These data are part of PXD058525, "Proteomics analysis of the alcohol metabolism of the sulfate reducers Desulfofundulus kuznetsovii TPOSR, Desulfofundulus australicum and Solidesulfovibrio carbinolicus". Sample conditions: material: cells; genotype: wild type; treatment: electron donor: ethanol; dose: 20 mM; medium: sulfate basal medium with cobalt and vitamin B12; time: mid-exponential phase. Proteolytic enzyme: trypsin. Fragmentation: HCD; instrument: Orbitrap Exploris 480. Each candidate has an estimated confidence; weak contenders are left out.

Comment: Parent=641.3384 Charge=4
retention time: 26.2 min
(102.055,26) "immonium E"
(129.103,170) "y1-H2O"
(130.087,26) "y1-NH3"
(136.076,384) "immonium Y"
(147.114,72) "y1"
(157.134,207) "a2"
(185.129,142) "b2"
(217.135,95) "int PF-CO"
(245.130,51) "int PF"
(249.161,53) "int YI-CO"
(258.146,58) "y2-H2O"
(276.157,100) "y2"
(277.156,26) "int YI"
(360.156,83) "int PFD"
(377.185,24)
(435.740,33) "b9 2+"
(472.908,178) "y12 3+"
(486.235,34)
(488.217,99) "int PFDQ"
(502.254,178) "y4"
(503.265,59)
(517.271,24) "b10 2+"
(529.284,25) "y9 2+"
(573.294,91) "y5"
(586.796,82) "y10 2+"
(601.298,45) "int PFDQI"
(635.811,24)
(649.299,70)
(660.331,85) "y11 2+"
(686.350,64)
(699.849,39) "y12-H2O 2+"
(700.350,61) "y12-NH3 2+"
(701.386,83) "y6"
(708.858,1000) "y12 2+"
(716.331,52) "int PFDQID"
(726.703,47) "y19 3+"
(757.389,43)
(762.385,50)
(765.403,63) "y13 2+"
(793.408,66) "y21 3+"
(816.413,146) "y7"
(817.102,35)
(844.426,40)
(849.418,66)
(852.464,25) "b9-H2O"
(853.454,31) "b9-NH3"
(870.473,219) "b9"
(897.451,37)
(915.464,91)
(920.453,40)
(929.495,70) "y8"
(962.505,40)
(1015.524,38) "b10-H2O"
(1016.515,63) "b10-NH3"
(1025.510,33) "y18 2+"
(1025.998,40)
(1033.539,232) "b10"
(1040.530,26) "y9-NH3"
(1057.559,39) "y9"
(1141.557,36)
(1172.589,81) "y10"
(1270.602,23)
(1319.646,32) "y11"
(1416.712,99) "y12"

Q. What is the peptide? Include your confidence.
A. LASLKGNGEYIPFDQIDKAPEEK, 0.99

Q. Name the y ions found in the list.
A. y1, y2, y4, y5, y6, y7, y8, y9, y10, y11, y12, y13, y18, y19 and y21.

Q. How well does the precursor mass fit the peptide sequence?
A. The theoretical m/z is 641.3326, which gives an error of +9.0 ppm.